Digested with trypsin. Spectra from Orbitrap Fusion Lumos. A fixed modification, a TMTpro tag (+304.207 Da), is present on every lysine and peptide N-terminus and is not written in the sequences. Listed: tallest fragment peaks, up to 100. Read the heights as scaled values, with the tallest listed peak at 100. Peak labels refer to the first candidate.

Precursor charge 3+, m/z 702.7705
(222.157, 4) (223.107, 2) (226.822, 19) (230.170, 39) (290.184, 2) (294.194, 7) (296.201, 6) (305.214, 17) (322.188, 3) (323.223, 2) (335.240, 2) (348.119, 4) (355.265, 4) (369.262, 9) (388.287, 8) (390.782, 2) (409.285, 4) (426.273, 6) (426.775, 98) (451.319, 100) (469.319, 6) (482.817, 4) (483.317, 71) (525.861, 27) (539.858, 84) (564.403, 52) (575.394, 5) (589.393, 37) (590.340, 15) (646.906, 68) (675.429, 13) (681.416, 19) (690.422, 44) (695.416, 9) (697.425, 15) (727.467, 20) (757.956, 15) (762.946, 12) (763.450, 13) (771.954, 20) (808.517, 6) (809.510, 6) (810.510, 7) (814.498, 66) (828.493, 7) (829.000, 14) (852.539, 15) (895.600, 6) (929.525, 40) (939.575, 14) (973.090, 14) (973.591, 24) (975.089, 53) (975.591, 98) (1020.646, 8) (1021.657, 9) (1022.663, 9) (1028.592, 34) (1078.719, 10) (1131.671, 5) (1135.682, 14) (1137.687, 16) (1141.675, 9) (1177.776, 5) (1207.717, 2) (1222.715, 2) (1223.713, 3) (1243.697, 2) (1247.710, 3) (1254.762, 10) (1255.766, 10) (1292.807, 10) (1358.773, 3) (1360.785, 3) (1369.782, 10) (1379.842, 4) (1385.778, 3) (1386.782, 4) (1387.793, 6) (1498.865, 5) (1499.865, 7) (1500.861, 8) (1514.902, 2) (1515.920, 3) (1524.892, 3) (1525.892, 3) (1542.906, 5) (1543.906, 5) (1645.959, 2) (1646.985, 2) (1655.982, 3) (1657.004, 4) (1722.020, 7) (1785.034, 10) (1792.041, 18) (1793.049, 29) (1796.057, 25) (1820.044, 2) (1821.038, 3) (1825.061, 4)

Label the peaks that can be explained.
451.319  y1 +K
564.403  y2 +I
727.467  y3 +Y
814.498  y4 +S
929.525  y5 +D
1028.592  y6 +V
1141.675  y7 +I
1254.762  y8 +L
1369.782  y9 +D
369.262  b1^2 +K
852.539  b2 +D
426.775  b2^2
483.317  b3^2 +L
1078.719  b4 +I
539.858  b4^2
1177.776  b5 +V
589.393  b5^2
1292.807  b6 +D
646.906  b6^2
1379.842  b7 +S
690.422  b7^2
1542.906  b8 +Y
771.954  b8^2
1655.982  b9 +I
828.493  b9^2
681.416  b7-H2O^2
1524.892  b8-H2O
762.946  b8-H2O^2
1514.902  a8
305.214  tag ion
763.450  b8-H2O^2 iso1
829.000  b9^2 iso1
1255.766  y8 iso1
1525.892  b8-H2O iso1
1543.906  b8 iso1

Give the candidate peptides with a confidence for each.
KDLIVDSYIK
Confidence: 0.99
Other contenders: none in contention

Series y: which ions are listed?
y1, y2, y3, y4, y5, y6, y7, y8 and y9.

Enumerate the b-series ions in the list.
b1, b2, b3, b4, b5, b6, b7, b8 and b9.